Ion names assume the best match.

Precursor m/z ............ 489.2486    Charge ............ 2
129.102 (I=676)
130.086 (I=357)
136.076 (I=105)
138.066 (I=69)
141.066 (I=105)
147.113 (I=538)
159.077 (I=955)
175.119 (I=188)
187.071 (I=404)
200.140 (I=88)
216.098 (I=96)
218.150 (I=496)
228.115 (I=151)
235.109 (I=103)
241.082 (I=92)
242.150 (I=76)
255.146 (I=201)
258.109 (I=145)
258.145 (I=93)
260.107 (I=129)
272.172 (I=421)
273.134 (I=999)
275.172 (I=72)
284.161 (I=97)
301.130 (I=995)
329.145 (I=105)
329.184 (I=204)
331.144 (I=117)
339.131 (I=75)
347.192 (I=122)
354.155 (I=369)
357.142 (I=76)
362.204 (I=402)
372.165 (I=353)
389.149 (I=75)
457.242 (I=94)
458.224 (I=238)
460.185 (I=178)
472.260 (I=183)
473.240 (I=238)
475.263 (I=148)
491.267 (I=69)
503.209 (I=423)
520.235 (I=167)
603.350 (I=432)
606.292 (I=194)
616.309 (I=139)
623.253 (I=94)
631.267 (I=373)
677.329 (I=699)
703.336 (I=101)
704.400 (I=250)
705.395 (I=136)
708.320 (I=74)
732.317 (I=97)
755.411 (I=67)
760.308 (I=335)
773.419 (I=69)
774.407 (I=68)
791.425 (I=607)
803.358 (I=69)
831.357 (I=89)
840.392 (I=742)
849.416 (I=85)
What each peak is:
| m/z | ion |
|---|---|
| 147.113 | y1 |
| 275.172 | y2 |
| 362.204 | y3 |
| 603.350 | y5 |
| 704.400 | y6 |
| 791.425 | y7 |
| 187.071 | b2 |
| 703.336 | b7 |
| 129.102 | y1-H2O |
| 130.086 | y1-NH3 |
| 258.145 | y2-NH3 |
| 472.260 | y4-H2O |
| 473.240 | y4-NH3 |
| 773.419 | y7-H2O |
| 774.407 | y7-NH3 |
| 357.142 | b4-H2O |
| 159.077 | a2 |
| 329.184 | LQS internal |
| 457.242 | LQSQ internal |
First choice: DASTLQSQK
ID confidence: 0.99
Modified residues: none
Formula: C39H68N12O17
Explained intensity: 36%
Cleavages seen: 6 of 8
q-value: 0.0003
From protein: High mobility group nucleosome-binding domain-containing protein 4 (HMGN4, O00479)
Residues: 74-82
Species: Homo sapiens
Neutral mass: 976.483 Da
Residues whose order the peaks leave open: D1-A2, L5-Q6

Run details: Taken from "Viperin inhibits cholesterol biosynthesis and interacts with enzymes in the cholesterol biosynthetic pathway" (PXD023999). The origin of the sample is Homo sapiens. Peptides were generated by digestion with trypsin. Instrument and fragmentation method: Orbitrap Fusion, HCD.